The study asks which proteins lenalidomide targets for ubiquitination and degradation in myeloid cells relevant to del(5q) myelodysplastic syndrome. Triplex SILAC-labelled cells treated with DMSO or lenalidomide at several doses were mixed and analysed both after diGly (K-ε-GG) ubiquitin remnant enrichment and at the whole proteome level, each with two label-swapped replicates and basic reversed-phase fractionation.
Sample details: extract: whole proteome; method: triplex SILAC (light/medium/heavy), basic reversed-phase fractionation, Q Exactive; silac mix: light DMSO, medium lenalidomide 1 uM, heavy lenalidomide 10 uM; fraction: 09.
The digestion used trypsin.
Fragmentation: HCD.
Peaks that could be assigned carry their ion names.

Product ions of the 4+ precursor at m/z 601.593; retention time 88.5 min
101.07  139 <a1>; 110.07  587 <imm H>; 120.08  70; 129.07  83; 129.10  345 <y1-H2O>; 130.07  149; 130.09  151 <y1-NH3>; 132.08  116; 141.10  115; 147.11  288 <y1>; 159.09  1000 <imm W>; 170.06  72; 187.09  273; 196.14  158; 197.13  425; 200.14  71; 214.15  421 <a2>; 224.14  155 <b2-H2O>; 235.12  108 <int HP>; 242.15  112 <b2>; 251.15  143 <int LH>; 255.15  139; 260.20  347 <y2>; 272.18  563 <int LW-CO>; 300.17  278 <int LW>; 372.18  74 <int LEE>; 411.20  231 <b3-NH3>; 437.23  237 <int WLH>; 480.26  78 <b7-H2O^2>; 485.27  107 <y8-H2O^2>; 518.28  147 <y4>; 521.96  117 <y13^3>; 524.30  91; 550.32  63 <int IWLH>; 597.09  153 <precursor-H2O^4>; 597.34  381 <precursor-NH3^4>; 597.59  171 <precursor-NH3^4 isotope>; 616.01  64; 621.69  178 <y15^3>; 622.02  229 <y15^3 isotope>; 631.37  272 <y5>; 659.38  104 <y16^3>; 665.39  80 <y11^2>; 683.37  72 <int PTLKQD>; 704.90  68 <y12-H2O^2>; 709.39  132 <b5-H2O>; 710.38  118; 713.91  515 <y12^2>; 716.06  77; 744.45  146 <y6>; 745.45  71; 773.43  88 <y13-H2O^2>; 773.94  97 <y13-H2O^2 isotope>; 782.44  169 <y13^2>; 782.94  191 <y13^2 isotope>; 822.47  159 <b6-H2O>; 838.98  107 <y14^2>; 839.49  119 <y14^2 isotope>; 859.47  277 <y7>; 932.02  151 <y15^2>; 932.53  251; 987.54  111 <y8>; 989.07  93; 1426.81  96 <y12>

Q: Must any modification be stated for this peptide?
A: No modifications to list.

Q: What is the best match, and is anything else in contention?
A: QLWIWLHPTLKQDILEEIK (99%)

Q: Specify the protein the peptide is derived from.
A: Ribonucleases P/MRP protein subunit POP1 (POP1, Q99575), residues 326 to 344.

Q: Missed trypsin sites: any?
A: After K11; 1 in total.

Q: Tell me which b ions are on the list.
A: b2.

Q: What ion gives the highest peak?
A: The annotation at m/z 159.09 is imm W, which stands for the immonium ion of tryptophan.